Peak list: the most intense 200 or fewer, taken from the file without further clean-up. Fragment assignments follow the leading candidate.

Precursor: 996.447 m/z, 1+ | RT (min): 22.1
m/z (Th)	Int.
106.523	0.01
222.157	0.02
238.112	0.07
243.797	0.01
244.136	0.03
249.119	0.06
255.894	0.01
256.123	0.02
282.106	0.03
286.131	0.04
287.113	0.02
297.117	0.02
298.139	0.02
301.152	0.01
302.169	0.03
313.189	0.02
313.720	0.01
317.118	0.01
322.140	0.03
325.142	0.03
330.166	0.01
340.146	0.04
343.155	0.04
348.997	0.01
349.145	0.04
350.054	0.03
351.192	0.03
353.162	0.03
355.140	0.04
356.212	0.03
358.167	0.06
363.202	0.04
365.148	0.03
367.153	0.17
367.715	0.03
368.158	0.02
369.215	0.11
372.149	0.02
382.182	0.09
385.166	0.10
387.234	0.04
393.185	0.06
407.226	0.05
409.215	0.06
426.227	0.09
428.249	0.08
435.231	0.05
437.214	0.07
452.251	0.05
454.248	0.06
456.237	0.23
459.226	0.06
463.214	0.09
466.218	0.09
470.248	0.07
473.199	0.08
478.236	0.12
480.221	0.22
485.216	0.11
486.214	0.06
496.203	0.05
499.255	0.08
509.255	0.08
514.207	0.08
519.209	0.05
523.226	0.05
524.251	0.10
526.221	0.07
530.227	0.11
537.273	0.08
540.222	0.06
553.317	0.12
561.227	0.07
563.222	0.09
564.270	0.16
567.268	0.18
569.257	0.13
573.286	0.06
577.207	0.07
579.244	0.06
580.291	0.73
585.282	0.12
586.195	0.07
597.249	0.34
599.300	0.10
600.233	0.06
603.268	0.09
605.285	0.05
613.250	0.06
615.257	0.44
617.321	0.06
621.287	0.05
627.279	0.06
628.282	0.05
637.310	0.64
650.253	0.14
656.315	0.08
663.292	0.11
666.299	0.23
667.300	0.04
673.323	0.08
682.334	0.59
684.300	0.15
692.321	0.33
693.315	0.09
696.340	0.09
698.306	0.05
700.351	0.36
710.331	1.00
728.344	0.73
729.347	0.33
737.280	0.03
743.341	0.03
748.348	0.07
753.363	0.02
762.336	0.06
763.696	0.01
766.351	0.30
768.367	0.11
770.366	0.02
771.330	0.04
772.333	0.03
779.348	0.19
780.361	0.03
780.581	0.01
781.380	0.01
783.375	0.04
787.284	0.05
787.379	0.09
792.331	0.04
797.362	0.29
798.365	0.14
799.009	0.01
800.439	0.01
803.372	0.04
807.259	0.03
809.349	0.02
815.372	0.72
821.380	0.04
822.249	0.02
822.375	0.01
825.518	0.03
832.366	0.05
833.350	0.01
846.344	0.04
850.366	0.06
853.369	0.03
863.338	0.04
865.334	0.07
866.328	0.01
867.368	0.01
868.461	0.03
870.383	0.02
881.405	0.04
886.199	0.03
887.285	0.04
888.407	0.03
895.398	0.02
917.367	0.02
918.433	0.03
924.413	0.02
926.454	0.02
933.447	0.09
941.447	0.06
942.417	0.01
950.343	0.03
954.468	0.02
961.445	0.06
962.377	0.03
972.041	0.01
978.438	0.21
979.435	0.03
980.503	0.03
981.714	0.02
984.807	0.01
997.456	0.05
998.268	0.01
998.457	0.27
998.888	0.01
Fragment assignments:
580.291 → y5
637.310 → y6
766.351 → y7
895.398 → y8
514.207 → b5
615.257 → b6
728.344 → b7
815.372 → b8
748.348 → y7-H2O
496.203 → b5-H2O
597.249 → b6-H2O
710.331 → b7-H2O
797.362 → b8-H2O
486.214 → a5
700.351 → a7
787.379 → a8
978.438 → prec-H2O
238.112 → int(GPT-H2O)
256.123 → int(GPT)
302.169 → int(TLS)
385.166 → int(EGPT)
729.347 → b7 13C
798.365 → b8-H2O 13C
979.435 → prec-H2O 13C
Peptide call: TEEGPTLSY
Chance of being right: 0.99
Formula: C43H65N9O18
Cleavages seen: 8 of 8
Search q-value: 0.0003
From protein: Matrin-3 (MATR3, P43243)
Position in protein: 150-158
Organism: Homo sapiens
Observed mass: 995.440 Da

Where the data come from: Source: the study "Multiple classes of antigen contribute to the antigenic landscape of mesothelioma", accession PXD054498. The sample was prepared from Homo sapiens. Conditions of this sample: material: pleural effusion cells; clinical group: epithelioid malignant pleural mesothelioma; extract: HLA class I peptides (W6/32 immunoprecipitation). Protease digestion: not performed. The experiment used Bruker Daltonics timsTOF series as its mass spectrometer.